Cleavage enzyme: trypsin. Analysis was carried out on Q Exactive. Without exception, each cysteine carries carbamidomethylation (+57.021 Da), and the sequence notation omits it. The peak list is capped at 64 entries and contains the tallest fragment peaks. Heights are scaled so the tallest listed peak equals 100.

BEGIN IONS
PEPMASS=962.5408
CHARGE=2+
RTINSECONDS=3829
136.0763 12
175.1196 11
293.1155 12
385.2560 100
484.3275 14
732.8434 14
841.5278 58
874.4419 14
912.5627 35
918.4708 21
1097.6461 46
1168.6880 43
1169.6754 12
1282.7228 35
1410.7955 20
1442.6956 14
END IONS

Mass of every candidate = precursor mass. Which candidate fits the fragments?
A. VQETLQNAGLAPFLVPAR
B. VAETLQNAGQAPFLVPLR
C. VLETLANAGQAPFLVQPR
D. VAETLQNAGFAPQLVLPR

Choose B, VAETLQNAGQAPFLVPLR.

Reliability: 99%
Peaks accounted for:
175.12,y1
385.26,y3
484.33,y4
841.53,y7
912.56,y8
1097.65,y10
1168.69,y11
1282.72,y12
1410.80,y13